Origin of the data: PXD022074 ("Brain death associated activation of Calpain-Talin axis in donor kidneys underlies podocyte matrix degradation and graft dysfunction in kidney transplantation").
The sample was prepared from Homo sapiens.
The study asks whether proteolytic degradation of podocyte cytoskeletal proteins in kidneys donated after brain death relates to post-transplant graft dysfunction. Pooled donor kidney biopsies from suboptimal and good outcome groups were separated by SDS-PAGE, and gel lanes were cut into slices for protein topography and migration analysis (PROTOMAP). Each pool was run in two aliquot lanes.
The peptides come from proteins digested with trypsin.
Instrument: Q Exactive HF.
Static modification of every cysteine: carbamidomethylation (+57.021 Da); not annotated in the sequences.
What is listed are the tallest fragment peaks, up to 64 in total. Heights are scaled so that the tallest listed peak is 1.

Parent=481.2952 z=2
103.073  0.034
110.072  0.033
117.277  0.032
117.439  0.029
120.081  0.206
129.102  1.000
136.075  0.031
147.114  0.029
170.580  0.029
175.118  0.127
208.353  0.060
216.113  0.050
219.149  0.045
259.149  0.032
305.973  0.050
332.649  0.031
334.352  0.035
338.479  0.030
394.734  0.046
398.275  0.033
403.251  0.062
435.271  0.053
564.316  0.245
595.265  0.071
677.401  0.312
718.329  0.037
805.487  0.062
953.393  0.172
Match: GVKLEIFR
Estimated confidence: 98%
PTMs: none | Formula: C45H76N12O11 | Matched intensity: 72% | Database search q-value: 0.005 | Protein's organism: Homo sapiens | Observed mass: 960.576 Da | Order not shown by the fragments: G1-V2, I6-F7
Marked peaks: 120.08 [F immonium], 129.10 [a2], 175.12 [y1], 394.73 [y6-NH3 2+], 398.28 [b4], 403.25 [y6 2+], 435.27 [y3], 564.32 [y4], 677.40 [y5], 805.49 [y6]